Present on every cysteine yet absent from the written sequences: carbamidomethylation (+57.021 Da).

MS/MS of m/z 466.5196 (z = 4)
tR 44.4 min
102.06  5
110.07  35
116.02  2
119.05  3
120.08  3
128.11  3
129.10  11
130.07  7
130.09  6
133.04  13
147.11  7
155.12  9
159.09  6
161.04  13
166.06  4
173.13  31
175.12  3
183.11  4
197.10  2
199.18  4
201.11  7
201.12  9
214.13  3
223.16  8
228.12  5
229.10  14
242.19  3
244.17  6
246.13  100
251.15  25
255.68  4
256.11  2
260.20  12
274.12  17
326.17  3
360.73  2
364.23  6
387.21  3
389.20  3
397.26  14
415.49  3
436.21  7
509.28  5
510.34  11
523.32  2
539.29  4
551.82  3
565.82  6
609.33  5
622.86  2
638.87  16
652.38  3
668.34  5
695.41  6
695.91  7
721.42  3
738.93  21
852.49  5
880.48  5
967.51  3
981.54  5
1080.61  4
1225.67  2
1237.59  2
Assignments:
102.06 imm(E)
110.07 imm(H)
129.10 y1-H2O
130.09 y1-NH3
133.04 a1
147.11 y1
173.13 int(LS-CO)
183.11 int(LS-H2O)
201.12 int(LS)
214.13 int(GR)
223.16 int(IH-CO)
242.19 y2-H2O
246.13 a2
251.15 int(IH)
255.68 y4(2+)
256.11 b2-H2O
260.20 y2
274.12 b2
326.17 int(PLD)
360.73 y6-H2O(2+)
364.23 int(IHL)
387.21 b3
397.26 y3
510.34 y4
638.87 y11(2+)
695.41 y12(2+)
695.91 y12(2+)+i
721.42 y6-NH3
738.93 y13(2+)
Sequence: CILSIGRPLDEVIHLK (confidence 99%)
PTMs: only the fixed ones
Explained intensity: 70%
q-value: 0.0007
Protein's organism: Salmo salar
Neutral mass: 1862.049 Da
Order taken from the database: C1-I2, G6-V12

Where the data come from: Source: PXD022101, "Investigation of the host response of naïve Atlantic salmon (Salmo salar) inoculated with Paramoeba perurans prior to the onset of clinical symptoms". The sample is from Salmo salar. Sample conditions: material: blood serum. Protease used: trypsin. Data were collected with HCD fragmentation on Q Exactive.